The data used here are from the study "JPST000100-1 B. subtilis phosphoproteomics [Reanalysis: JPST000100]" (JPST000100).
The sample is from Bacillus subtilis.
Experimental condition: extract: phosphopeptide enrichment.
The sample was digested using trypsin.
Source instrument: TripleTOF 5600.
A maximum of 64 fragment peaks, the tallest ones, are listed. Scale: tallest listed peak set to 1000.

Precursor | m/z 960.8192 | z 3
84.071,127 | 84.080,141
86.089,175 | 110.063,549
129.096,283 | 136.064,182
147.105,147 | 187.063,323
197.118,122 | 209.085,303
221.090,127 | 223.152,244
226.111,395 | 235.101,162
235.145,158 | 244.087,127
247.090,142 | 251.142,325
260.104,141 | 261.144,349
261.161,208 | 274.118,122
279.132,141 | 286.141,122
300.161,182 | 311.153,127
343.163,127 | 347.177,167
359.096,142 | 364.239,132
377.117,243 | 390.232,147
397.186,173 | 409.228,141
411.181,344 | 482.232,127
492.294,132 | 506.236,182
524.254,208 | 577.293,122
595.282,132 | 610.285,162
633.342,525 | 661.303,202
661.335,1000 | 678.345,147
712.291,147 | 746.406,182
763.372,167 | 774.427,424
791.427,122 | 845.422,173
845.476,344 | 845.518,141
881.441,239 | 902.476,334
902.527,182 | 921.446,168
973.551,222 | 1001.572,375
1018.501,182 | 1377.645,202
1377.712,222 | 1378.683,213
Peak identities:
| m/z | ion |
|---|---|
| 261.161 | y2 +NK |
| 610.285 | y5 +DAY |
| 881.441 | y8 +TAV |
| 1018.501 | y9 +H |
| 411.181 | b4 |
| 661.335 | b6 +LH |
| 774.427 | b7 +L |
| 902.476 | b9 +AG |
| 1377.645 | b13 |
| 763.372 | y7-NH3 |
| 633.342 | a6 |
| 286.141 | int AVD |
| 364.239 | int LHL |
| 377.117 | int C(cam)TD |
Possible peptides:
1. (pyro)-QIGELHLAGVC(cam)TDIC(cam)VLHTAVDAYNK (strong)
Error: +14.3 ppm; Intensity explained: 31%; From protein: Uncharacterized isochorismatase family protein PncA (pncA, O32091); Taxon: Bacillus subtilis; Order taken from the database: Q1-E4, L5-H6, A8-G9, V10-D13, I14-L17, T19-V21, D22-Y24, N25-K26